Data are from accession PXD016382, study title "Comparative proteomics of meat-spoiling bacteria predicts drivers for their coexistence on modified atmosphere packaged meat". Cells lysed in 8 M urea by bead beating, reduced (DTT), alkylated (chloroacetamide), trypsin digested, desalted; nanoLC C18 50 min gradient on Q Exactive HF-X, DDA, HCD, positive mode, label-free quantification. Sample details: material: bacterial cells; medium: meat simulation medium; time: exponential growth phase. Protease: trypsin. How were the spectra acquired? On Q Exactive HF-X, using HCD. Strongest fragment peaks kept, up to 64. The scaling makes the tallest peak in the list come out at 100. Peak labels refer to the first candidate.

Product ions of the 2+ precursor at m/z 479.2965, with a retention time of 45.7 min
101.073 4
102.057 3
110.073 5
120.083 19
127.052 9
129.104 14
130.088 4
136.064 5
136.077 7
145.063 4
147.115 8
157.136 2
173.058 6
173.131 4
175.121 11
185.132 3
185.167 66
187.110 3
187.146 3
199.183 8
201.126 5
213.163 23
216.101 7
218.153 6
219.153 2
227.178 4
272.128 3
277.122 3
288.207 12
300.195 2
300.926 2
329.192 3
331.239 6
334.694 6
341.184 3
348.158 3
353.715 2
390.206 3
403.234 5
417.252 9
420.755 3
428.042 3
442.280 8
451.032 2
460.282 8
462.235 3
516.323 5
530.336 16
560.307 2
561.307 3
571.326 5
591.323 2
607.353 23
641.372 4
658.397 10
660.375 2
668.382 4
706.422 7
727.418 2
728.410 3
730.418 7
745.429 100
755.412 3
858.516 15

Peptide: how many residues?
Its length is 8 residues.

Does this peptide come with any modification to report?
Modifications to report: none.

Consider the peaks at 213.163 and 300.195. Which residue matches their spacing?
The gap equals 87.032 and corresponds to serine (S), which has a residue mass of 87.032.

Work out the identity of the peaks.
- 175.121: y1
- 288.207: y2
- 417.252: y3
- 530.336: y4
- 658.397: y5
- 745.429: y6
- 858.516: y7
- 213.163: b2
- 300.195: b3
- 641.372: y5-NH3
- 727.418: y6-H2O
- 728.410: y6-NH3
- 420.755: y7-H2O^2+
- 185.167: a2
- 173.131: internal-LS-CO
- 201.126: internal-LS
- 216.101: internal-SQ
- 101.073: imm(Q)
- 102.057: imm(E)

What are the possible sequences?
1. VLSQLELR [99%]

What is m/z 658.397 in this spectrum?
At m/z 658.397 the ion is y5, which denotes the last 5 residues (QLELR), charge 1+.

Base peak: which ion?
At m/z 745.429: y6, corresponding to the last 6 residues (SQLELR), charge 1+.

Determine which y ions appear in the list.
y1, y2, y3, y4, y5, y6 and y7.